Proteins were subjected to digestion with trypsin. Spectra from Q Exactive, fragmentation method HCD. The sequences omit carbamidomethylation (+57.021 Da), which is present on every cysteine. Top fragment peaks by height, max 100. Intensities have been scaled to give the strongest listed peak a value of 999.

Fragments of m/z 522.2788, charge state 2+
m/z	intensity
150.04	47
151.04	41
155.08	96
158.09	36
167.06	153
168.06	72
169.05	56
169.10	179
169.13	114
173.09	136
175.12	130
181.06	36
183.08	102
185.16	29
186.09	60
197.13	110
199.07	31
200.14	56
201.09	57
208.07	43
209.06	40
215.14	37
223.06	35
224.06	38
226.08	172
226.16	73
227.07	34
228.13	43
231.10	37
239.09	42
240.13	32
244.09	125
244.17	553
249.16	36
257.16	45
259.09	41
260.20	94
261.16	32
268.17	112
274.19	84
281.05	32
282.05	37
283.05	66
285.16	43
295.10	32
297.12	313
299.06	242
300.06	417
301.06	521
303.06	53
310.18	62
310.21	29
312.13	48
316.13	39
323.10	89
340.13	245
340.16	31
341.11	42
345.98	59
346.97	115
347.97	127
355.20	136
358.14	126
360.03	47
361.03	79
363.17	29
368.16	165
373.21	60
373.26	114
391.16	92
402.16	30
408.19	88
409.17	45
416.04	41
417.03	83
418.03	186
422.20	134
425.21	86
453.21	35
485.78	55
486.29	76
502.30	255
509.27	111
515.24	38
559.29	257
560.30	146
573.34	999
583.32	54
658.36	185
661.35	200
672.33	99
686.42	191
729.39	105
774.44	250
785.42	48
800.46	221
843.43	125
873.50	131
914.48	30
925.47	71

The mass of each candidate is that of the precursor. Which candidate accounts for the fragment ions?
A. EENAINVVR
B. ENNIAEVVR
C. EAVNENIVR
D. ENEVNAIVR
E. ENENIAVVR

Answer: B
Match counts for b and y ions: 4 for A, 9 for B, 3 for C, 4 for D and 5 for E.

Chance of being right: 0.99
Ion assignments: 175.12 y1, 274.19 y2, 373.26 y3, 502.30 y4, 573.34 y5, 686.42 y6, 800.46 y7, 244.09 b2, 358.14 b3, 158.09 y1-NH3, 257.16 y2-NH3, 226.08 b2-H2O, 227.07 b2-NH3, 340.13 b3-H2O, 341.11 b3-NH3, 453.21 b4-H2O
Probable co-eluting peptide: EANAVWEPK [z=2] - 201.09 b2, 244.17 y2, 373.21 y3, 559.29 y4, 658.36 y5, 729.39 y6, 843.43 y7, 914.48 y8